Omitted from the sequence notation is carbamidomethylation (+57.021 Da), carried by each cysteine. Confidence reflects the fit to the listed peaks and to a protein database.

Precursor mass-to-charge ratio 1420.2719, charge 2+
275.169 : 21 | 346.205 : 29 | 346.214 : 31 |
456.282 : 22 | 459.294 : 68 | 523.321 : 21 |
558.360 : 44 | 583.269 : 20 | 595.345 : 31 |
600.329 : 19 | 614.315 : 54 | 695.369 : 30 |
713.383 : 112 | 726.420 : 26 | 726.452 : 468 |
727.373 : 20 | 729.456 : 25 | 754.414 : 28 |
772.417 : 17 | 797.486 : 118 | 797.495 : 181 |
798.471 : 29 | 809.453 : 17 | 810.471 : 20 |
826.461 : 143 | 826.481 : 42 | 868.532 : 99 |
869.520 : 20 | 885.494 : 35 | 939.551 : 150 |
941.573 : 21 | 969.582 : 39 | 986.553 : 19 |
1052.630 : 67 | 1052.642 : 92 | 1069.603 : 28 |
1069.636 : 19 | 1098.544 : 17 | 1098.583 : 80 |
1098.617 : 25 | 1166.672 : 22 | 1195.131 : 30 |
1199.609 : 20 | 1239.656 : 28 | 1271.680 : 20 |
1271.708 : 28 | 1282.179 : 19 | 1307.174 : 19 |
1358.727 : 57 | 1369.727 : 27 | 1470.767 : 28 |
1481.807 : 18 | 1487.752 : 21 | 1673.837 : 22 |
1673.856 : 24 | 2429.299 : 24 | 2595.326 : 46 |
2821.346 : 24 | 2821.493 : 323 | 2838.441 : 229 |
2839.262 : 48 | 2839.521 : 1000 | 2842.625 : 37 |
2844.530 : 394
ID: IINASDVLILNWESSNTTAAPAVLAAGK, firm
Formula: C126H207N33O41
Monoisotopic mass: 2838.5127 Da
Precursor mass error: +5.8 ppm
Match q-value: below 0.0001
From protein: GEVED domain-containing protein (D1632_14010, A0A3M7L7G9)
Position in protein: 374-401
Protein's organism: Chryseobacterium nematophagum
Stretches of unproven order: N3-D6, S15-T17, P21-A22, A26-K28
Peak labels:
275.169 → y3
346.205 → y4
459.294 → y5
523.321 → int. PAVLAA
558.360 → y6
614.315 → b6
695.369 → b7-H2O
713.383 → b7
726.452 → y8
797.486 → y9
798.471 → a8
809.453 → b8-NH3
826.461 → b8
868.532 → y10
939.551 → b9
969.582 → y11
1052.630 → b10
1166.672 → b11
1271.708 → y14
1307.174 → y26++
1358.727 → y15
1470.767 → y16-NH3
1481.807 → b13
1487.752 → y16
1673.856 → y17
2595.326 → y26-H2O
2839.521 → precursor

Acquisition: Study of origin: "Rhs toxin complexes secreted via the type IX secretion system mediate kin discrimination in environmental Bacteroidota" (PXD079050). The sample is from Chryseobacterium nematophagum. The sample: material: culture supernatant (secreted proteins); genotype: wild type; time: overnight culture; extract: TCA precipitation. The peptides result from digestion with trypsin. The data come from timsTOF HT.